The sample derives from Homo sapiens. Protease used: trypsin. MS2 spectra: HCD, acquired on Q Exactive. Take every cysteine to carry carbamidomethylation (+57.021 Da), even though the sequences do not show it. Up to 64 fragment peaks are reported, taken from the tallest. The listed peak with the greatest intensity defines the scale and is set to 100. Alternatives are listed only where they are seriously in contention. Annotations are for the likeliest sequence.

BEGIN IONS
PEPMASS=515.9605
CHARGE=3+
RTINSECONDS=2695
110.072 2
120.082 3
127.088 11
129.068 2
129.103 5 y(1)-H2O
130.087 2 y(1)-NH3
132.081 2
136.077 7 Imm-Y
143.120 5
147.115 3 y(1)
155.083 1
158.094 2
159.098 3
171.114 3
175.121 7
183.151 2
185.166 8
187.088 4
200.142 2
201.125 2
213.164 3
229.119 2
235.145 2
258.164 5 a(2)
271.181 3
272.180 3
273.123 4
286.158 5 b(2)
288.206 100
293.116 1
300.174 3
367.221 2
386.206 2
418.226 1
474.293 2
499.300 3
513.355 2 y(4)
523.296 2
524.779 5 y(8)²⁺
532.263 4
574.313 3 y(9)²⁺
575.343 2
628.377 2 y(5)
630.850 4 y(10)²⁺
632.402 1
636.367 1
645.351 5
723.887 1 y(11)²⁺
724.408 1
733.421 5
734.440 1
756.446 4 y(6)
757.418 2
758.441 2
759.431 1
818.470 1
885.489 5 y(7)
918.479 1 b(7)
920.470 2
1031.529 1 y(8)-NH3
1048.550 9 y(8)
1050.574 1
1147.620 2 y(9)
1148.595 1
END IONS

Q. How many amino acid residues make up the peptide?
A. 12 residues long.

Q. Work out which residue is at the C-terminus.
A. That is lysine (K).

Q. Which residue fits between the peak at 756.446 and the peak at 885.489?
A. A residue mass of 129.043, that of glutamate (E), matches the observed gap of 129.043.

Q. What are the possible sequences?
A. VWLVYEQDRPLK
Certainty: 99%

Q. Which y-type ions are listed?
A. y1, y4, y5, y6, y7, y8, y9, y10 and y11.

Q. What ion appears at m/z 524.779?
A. The ion y(8)²⁺ gives the peak at m/z 524.779; it corresponds to the last 8 residues (YEQDRPLK), charge 2+.